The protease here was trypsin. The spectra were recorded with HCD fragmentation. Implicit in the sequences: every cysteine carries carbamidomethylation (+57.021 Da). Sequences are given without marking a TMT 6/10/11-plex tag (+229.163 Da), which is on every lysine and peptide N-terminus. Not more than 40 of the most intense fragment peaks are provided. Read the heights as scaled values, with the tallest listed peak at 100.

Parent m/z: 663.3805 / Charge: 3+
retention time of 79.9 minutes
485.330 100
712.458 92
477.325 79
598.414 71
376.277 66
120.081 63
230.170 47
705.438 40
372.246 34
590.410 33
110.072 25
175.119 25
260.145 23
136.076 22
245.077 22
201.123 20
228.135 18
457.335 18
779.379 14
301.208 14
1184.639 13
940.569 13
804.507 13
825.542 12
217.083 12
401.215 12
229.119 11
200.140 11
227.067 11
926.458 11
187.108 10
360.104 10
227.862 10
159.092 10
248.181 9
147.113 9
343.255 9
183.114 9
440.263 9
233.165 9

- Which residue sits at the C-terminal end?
  K (lysine).

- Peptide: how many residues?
  It contains 14 residues.

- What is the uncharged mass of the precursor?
  The neutral mass is 1987.120 Da, from (m/z − 1.00728) × 3.

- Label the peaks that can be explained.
  200.140 [int. LN-CO]; 201.123 [int. LD-CO]; 217.083 [int. DE-CO]; 227.067 [int. DE-H2O]; 228.135 [int. LN]; 229.119 [int. LD]; 230.170 [cleaved tag]; 245.077 [int. DE]; 301.208 [b1]; 360.104 [int. DED]; 372.246 [b2]; 376.277 [y1]; 457.335 [a3]; 477.325 [y2]; 485.330 [b3]; 590.410 [y3]; 598.414 [b4]; 705.438 [y4]; 712.458 [b5]; 804.507 [y5]; 825.542 [b6]; 940.569 [b7]; 1184.639 [b9]

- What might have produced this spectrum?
  AALLNLDEDVDLTK (confidence 99%)

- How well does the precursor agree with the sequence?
  Since the calculated m/z is 663.3820, the error works out to -2.3 ppm.

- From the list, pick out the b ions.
  b1, b2, b3, b4, b5, b6, b7 and b9.

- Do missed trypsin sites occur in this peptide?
  None.